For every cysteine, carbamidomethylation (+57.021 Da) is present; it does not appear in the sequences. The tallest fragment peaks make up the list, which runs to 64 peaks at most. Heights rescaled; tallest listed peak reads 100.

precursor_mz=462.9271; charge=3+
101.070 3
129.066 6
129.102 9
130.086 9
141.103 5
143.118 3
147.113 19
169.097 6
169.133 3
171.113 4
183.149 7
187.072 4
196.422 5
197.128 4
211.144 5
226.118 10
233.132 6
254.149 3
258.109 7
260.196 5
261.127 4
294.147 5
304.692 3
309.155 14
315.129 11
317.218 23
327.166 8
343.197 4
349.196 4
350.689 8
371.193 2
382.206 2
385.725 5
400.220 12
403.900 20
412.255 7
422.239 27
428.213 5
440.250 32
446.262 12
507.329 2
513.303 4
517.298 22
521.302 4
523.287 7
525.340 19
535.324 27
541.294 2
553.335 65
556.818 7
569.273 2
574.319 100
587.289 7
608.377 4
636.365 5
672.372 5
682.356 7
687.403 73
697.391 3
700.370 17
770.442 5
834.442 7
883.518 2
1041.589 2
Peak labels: y1 (147.113) | y2 (260.196) | y3 (317.218) | y4 (446.262) | y5 (517.298) | y6 (574.319) | y7 (687.403) | y8 (834.442) | b2 (211.144) | b5 (440.250) | b6 (553.335) | b7 (700.370) | y1-H2O (129.102) | y1-NH3 (130.086) | y8-CH4SO (770.442) | y11-CH4SO (1041.589) | b5-H2O (422.239) | b6-H2O (535.324) | b7-H2O (682.356) | a2 (183.149) | a5 (412.255) | a6 (525.340) | a7 (672.372) | int. AG-CO (101.070) | int. AG (129.066) | int. PA-CO (141.103) | int. LG-CO (143.118) | int. PA (169.097) | int. LG (171.113) | int. EG (187.072) | int. PAG (226.118) | int. LM(+15.99)-CO (233.132) | int. GAE (258.109) | int. LM(+15.99) (261.127) | int. GAEG (315.129) | int. PAGT (327.166) | int. AGTL (343.197) | int. LGAE (371.193) | int. PAGTLM(+15.99) (587.289)
Interpretation: LPAGTLM(+15.99)LGAEGIK - 0.99
Mods: oxidation on M7
Error: +0.5 ppm
Matched intensity: 81%
Cleavages seen: 10 of 13
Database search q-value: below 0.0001
Organism: Sordaria macrospora
Observed mass: 1385.759 Da

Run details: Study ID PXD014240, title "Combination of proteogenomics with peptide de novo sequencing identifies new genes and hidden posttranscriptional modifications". Taxon: Sordaria macrospora. Digested with trypsin.